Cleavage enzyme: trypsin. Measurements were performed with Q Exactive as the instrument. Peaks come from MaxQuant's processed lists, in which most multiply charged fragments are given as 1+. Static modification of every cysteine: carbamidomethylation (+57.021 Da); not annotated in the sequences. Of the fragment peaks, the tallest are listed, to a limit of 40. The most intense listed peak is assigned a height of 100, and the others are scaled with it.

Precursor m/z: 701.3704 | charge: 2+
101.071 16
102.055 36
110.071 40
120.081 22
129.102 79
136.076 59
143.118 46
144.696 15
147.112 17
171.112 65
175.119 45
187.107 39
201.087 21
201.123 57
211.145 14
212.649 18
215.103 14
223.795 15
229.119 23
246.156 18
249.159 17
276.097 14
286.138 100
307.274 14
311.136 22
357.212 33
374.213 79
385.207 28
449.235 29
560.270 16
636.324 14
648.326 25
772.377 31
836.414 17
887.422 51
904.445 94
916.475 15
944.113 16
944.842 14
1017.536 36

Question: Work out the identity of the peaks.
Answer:
- 147.112: y1
- 449.235: y5
- 648.326: y7
- 904.445: y9
- 1017.536: y10
- 171.112: b2
- 286.138: b3
- 385.207: b4
- 129.102: y1-H2O
- 187.107: y2-NH3
- 560.270: y6-NH3
- 887.422: y9-NH3
- 143.118: a2
- 357.212: a4
- 201.123: LD-CO internal
- 215.103: DV internal
- 229.119: LD internal
- 101.071: Imm-Q

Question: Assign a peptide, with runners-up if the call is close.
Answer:
#1 GLDVIQQAQSGTGK (prob. 99%)

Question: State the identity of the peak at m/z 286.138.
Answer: That's b3 at m/z 286.138, in other words the first 3 residues (GLD), charge 1+.